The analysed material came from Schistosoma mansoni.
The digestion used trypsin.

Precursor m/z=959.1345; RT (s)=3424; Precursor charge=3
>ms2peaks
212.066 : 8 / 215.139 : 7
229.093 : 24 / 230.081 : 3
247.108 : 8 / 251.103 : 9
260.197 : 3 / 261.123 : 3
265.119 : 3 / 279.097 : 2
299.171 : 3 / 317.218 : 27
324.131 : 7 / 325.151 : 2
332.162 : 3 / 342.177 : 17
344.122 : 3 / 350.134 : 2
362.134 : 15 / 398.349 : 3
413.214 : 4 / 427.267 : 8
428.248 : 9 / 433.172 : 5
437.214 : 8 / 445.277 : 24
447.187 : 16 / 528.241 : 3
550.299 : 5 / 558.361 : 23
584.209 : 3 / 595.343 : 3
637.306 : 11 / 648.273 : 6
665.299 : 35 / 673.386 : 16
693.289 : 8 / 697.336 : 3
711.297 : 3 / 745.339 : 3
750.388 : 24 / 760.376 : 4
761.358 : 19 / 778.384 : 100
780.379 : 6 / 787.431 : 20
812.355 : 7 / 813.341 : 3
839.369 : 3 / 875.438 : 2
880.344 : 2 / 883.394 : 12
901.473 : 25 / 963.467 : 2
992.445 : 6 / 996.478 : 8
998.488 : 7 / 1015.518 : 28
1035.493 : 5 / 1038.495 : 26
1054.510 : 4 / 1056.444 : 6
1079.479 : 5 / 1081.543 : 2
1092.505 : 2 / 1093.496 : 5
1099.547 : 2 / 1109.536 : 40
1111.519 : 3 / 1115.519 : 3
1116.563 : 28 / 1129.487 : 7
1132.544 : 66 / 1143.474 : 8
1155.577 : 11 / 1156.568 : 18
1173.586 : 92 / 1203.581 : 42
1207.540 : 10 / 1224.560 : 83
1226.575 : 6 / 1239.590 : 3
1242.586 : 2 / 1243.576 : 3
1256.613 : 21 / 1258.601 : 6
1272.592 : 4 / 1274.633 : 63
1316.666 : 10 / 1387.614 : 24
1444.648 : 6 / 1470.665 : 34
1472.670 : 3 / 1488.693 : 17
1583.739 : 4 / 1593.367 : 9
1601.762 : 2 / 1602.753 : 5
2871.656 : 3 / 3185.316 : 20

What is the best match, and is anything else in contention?
NNLADHLPYADYTLTGTNNNDIQGIK, 99%

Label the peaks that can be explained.
212.066  b2-NH3
215.139  internal TL
229.093  b2
247.108  internal YT-H2O
251.103  internal DY-CO
260.197  y2
261.123  internal PY
265.119  internal YT
279.097  internal DY
299.171  internal NLA
317.218  y3
324.131  internal ADH
325.151  b3-NH3
332.162  internal PYA
342.177  b3
344.122  internal NND
350.134  internal YAD
413.214  b4
427.267  y4-H2O
428.248  y4-NH3
437.214  internal LADH
445.277  y4
447.187  internal PYAD
528.241  b5
558.361  y5
637.306  a6
648.273  b6-NH3
665.299  b6
673.386  y6
711.297  internal PYADYT
750.388  a7
760.376  b7-H2O
761.358  b7-NH3
778.384  b7
787.431  y7
875.438  b8
901.473  y8
998.488  y9-NH3
1015.518  y9
1038.495  b9
1081.543  a10
1092.505  b10-NH3
1093.496  b20-NH3++
1099.547  y10-NH3
1109.536  b10
1116.563  y10
1155.577  y11-H2O
1156.568  y11-NH3
1173.586  y11
1207.540  b11-NH3
1224.560  b11
1256.613  y12-H2O
1258.601  y23-H2O++
1274.633  y12
1470.665  b13-H2O
1583.739  b14-H2O
1601.762  b14

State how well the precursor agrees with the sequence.
Theoretical m/z = 959.1334, thus error = +1.1 ppm.

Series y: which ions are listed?
y2, y3, y4, y5, y6, y7, y8, y9, y10, y11 and y12.

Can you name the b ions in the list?
b2, b3, b4, b5, b6, b7, b8, b9, b10, b11 and b14.

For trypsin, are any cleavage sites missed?
None were missed.